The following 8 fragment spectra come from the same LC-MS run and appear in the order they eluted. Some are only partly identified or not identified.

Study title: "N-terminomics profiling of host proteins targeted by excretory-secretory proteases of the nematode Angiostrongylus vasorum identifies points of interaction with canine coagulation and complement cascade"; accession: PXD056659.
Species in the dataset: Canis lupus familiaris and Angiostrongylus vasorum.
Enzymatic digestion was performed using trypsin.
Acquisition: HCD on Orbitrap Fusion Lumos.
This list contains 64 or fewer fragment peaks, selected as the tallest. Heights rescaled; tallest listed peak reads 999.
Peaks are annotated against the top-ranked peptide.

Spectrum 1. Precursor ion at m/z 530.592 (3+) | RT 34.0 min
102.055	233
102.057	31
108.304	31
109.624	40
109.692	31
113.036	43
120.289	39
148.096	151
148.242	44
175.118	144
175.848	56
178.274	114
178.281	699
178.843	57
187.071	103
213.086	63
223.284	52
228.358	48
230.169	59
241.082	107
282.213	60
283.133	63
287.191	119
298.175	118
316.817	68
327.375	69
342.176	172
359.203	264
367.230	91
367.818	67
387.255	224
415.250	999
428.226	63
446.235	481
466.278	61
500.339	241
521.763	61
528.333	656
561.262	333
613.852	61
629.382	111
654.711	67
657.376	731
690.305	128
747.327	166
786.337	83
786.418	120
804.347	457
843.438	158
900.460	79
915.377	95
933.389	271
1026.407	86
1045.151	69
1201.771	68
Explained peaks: {"175.118": "y1 +R", "359.203": "y3 +PS", "446.235": "y4 +S", "561.262": "y5 +D", "690.305": "y6 +E", "747.327": "y7 +G", "804.347": "y8 +G", "933.389": "y9 +E", "287.191": "b1 +(tmt)-G", "415.250": "b2 +Q", "528.333": "b3 +L", "657.376": "b4 +E", "786.418": "b5 +E", "843.438": "b6 +G", "900.460": "b7 +G", "342.176": "y3-NH3", "428.226": "y4-H2O", "786.337": "y8-H2O", "915.377": "y9-H2O", "387.255": "a2", "500.339": "a3", "629.382": "a4", "187.071": "int. EG", "102.055": "immonium E", "230.169": "tag ion"}
Peptide call: (tmt)-GQLEEGGEDSPSR (very strong)
Precursor neutral mass: 1588.754 Da; Peptide ends: one end was not made by the enzyme

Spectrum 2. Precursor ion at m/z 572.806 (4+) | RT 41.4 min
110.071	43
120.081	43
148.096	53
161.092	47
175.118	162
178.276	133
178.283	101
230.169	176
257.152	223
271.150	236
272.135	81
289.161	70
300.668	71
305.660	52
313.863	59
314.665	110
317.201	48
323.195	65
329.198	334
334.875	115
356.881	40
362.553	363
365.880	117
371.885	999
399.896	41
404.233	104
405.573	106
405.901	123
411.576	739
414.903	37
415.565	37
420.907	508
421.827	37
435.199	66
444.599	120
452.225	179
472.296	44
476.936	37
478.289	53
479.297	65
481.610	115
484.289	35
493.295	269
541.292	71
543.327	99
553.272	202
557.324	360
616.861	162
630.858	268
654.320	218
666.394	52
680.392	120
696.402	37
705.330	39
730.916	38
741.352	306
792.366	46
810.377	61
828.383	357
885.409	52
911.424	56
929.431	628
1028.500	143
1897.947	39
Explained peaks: {"175.118": "y1 +R", "289.161": "y2 +N", "452.225": "y3 +Y", "553.272": "y4 +T", "654.320": "y5 +T", "741.352": "y6 +S", "828.383": "y7 +S", "929.431": "y8 +T", "1028.500": "y9 +V", "317.201": "b1 +(tmt)-S", "404.233": "b2 +S", "541.292": "b3 +H", "271.150": "b3 2+", "314.665": "b4 2+ +S", "493.295": "b5 2+ +K(tmt)", "329.198": "b5 3+", "557.324": "b6 2+ +Q", "371.885": "b6 3+", "630.858": "b7 2+ +F", "420.907": "b7 3+", "680.392": "b8 2+ +V", "730.916": "b9 2+ +T", "272.135": "y2-NH3", "435.199": "y3-NH3", "810.377": "y7-H2O", "911.424": "y8-H2O", "305.660": "b4-H2O 2+", "484.289": "b5-H2O 2+", "110.071": "immonium H", "120.081": "immonium F", "230.169": "tag ion"}
Peptide call: (tmt)-SSHSK(tmt)QFVTSSTTYNR (very strong)
Precursor neutral mass: 2287.195 Da; Peptide ends: one end was not made by the enzyme

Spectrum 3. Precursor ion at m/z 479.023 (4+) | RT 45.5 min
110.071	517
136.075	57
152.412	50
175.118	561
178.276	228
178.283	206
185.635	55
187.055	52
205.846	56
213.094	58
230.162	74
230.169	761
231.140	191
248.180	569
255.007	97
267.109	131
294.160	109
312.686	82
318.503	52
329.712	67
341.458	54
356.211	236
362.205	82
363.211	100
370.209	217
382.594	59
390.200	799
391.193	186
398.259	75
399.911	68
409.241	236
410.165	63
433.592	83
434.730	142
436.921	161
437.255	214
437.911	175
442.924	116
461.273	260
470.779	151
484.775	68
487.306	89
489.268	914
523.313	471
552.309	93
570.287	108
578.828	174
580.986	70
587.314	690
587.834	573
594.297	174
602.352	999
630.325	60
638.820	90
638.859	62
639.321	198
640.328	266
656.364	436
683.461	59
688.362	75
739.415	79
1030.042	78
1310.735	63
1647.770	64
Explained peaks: {"175.118": "y1 +R", "391.193": "y3 +SE", "587.314": "y5 +PV", "294.160": "y5 2+", "688.362": "y6 +T", "523.313": "y7 2+ +K(tmt)", "587.834": "y8 2+ +E", "656.364": "y9 2+ +H", "437.911": "y9 3+", "390.200": "b1 +(tmt)-C(cam)", "489.268": "b2 +V", "602.352": "b3 +L", "739.415": "b4 +H", "370.209": "b4 2+", "434.730": "b5 2+ +E", "409.241": "b6 3+ +K(tmt)", "442.924": "b7 3+ +T", "570.287": "y5-NH3", "578.828": "y8-H2O 2+", "362.205": "a1", "461.273": "a2", "267.109": "int. HE", "487.306": "int. EK(tmt)", "110.071": "immonium H", "230.169": "tag ion"}
Peptide call: (tmt)-C(cam)VLHEK(tmt)TPVSER (very strong)
Precursor neutral mass: 1912.063 Da; Peptide ends: one end was not made by the enzyme

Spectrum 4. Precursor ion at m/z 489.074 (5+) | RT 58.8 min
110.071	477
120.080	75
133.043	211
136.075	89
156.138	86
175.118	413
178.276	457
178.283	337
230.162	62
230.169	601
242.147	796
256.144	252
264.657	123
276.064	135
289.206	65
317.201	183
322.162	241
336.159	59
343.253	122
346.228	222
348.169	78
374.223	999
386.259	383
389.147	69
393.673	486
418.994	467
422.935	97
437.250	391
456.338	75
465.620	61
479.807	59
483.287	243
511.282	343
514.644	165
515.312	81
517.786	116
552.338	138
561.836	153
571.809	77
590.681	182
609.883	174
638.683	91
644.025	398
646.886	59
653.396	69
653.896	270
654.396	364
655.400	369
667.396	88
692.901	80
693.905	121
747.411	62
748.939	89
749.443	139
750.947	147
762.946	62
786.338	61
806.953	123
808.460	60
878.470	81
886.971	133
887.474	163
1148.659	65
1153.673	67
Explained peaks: {"175.118": "y1 +R", "437.250": "y3 +YV", "422.935": "y6 3+ +K(tmt)K(tmt)D", "465.620": "y7 3+ +Q", "514.644": "y8 3+ +F", "552.338": "y9 3+ +L", "590.681": "y10 3+ +D", "644.025": "y11 3+ +C(cam)", "317.201": "b1 +(tmt)-S", "374.223": "b2 +G", "511.282": "b3 +H", "256.144": "b3 2+", "336.159": "b4 2+ +C(cam)", "786.338": "b5 +D", "393.673": "b5 2+", "762.946": "y8-NH3 2+", "289.206": "a1", "346.228": "a2", "483.287": "a3", "276.064": "int. C(cam)D", "389.147": "int. C(cam)DL", "110.071": "immonium H", "120.080": "immonium F", "133.043": "immonium C(cam)", "136.075": "immonium Y", "230.169": "tag ion"}
Peptide call: (tmt)-SGHC(cam)DLFQK(tmt)K(tmt)DYVR picked at isotope +1 (very strong)
Precursor neutral mass: 2440.334 Da (M+1 peak)

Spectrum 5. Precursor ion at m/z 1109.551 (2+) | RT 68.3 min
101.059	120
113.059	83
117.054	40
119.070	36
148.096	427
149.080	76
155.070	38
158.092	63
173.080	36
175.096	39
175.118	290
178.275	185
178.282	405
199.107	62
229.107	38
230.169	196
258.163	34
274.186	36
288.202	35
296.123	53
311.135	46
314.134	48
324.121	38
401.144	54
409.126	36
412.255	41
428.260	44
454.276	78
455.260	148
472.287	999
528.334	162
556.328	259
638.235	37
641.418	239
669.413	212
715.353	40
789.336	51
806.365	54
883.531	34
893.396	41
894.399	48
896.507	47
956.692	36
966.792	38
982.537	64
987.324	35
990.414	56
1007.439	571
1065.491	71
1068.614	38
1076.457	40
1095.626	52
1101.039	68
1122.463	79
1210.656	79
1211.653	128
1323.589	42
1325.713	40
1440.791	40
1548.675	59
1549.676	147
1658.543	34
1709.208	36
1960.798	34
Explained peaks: no assignments
Peptide call: no confident match
Precursor neutral mass: 2217.087 Da

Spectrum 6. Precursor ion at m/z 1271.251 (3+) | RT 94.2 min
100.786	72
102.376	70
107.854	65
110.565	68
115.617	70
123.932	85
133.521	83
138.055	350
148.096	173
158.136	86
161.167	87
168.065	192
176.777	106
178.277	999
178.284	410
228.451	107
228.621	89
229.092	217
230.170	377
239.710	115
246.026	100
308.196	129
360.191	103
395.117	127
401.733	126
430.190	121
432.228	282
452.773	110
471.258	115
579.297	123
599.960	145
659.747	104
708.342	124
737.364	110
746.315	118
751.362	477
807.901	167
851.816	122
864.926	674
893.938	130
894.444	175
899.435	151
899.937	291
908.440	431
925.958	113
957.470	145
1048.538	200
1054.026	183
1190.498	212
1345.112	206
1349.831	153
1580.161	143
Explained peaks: {"432.228": "b2 +(tmt)-SD", "579.297": "b3 +F", "737.364": "b5 +AS", "751.362": "b9 2+", "807.901": "b10 2+ +I", "864.926": "b11 2+ +N", "908.440": "b12 2+ +S", "430.190": "y4-NH3", "899.435": "b12-H2O 2+", "308.196": "int. PPI", "471.258": "int. PPIY", "746.315": "int. PPIYC(cam)D", "230.170": "tag ion", "899.937": "b12-H2O 2+ isotope"}
Peptide call: (tmt)-SDFASK(tmt)C(cam)C(cam)SINSPPIYC(cam)DSEIDVEMNNTV picked at isotope +1 (strong)
Precursor neutral mass: 3810.731 Da (M+1 peak)

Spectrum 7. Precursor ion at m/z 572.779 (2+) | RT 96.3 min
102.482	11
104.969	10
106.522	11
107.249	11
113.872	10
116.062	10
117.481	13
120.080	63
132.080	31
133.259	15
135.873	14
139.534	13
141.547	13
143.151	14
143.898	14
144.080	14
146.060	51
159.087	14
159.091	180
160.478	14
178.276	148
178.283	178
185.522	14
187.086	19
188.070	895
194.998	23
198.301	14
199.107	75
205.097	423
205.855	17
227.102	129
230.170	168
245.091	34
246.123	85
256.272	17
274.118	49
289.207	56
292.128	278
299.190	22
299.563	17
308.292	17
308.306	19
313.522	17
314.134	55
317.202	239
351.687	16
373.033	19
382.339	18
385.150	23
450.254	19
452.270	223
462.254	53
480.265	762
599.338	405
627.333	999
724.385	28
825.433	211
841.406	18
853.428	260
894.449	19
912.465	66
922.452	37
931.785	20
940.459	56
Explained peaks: {"205.097": "y1 +W", "292.128": "y2 +S", "317.202": "b1 +(tmt)-S", "480.265": "b2 +Y", "627.333": "b3 +F", "724.385": "b4 +P", "853.428": "b5 +E", "940.459": "b6 +S", "187.086": "y1-H2O", "274.118": "y2-H2O", "462.254": "b2-H2O", "922.452": "b6-H2O", "289.207": "a1", "452.270": "a2", "599.338": "a3", "825.433": "a5", "912.465": "a6", "199.107": "int. PE-CO", "227.102": "int. PE", "314.134": "int. PES", "120.080": "immonium F", "159.091": "immonium W", "230.170": "tag ion"}
Peptide call: (tmt)-SYFPESW (very strong)
Precursor neutral mass: 1143.543 Da; Peptide ends: one end was not made by the enzyme

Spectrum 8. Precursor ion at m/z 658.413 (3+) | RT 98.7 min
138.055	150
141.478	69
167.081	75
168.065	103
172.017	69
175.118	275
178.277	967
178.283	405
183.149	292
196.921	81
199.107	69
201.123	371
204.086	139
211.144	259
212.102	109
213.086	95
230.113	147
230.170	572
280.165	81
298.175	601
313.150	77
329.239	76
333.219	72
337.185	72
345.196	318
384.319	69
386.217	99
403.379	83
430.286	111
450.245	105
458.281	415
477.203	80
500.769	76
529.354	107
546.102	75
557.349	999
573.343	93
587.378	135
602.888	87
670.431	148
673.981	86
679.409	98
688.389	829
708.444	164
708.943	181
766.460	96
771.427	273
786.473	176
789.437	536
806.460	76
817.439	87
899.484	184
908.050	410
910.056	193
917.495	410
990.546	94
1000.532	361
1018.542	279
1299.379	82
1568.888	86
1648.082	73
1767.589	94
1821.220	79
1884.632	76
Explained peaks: {"175.118": "y1 +R", "587.378": "y9 2+", "708.444": "y11 2+ +LE", "329.239": "b1 +(tmt)-V", "557.349": "b3 +LD", "670.431": "b4 +L", "679.409": "b9 2+", "786.473": "b11 2+ +LT", "529.354": "a3", "230.170": "tag ion", "708.943": "y11 2+ isotope"}
Peptide call: (tmt)-VLDLEGSGK(tmt)LTILR picked at isotope +1 (very strong)
Precursor neutral mass: 1972.217 Da (M+1 peak)